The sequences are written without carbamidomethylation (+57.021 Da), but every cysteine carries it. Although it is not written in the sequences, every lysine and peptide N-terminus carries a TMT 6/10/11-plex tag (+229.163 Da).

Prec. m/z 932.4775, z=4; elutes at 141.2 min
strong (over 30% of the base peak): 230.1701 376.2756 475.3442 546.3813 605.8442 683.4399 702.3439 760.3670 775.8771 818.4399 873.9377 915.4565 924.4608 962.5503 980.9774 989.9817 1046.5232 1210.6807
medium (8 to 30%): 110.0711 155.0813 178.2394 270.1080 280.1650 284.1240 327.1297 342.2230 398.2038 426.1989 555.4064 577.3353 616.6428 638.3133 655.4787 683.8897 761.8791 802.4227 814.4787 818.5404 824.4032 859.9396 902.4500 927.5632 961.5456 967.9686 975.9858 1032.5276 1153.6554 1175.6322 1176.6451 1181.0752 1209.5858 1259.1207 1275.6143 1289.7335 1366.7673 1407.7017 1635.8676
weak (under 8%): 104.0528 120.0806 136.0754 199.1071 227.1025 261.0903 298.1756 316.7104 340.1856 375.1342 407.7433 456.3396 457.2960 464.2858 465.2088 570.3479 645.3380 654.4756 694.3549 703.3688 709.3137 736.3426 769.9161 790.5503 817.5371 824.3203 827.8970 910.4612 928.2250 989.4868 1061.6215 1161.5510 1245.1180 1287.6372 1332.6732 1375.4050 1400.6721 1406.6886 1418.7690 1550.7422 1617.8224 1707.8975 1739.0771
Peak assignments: {"376.2756": "y1", "475.3442": "y2", "546.3813": "y3", "683.4399": "y4", "342.2230": "y4++", "814.4787": "y5", "407.7433": "y5++", "927.5632": "y6", "464.2858": "y6++", "1153.6554": "y8", "577.3353": "y8++", "1210.6807": "y9", "605.8442": "y9++", "1366.7673": "y11", "683.8897": "y11++", "769.9161": "y13++", "1635.8676": "y14", "818.4399": "y14++", "645.3380": "b4", "760.3670": "b5", "1275.6143": "b9", "638.3133": "b9++", "702.3439": "b11++", "1550.7422": "b12", "775.8771": "b12++", "824.4032": "b13++", "873.9377": "b14++", "924.4608": "b15++", "989.9817": "b16++", "1046.5232": "b17++", "1181.0752": "b20++", "1209.5858": "b21++", "1259.1207": "b22++", "1287.6372": "b23++", "1400.6721": "b25++", "915.4565": "b15-H2O++", "980.9774": "b16-H2O++", "928.2250": "parent-NH3++++", "155.0813": "int(PG)", "199.1071": "int(PE-CO)", "227.1025": "int(PE)", "270.1080": "int(PGD)", "280.1650": "int(PVT-H2O)", "284.1240": "int(GPE)", "298.1756": "int(PVT)", "327.1297": "int(PGDG)", "340.1856": "int(PEL)", "426.1989": "int(PGDGV)", "104.0528": "immonium M", "110.0711": "immonium H", "120.0806": "immonium F", "230.1701": "cleaved tag"}
ID: SQAEDMRVEGAFPVTMLPGDGVGPELMHAVK 99%
Theoretical neutral mass: 3725.8985 Da; Intensity explained: 73%; Bond coverage: 21 of 30; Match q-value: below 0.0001; Source protein: Isocitrate dehydrogenase [NAD] subunit, mitochondrial (IDH3B, A0ABI7Z059); Location: 38-68

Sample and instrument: The sample was taken from Felis catus. Recorded for this sample: material: kidney medulla. Peptides were generated by digestion with trypsin. Data were collected on Orbitrap Fusion Lumos.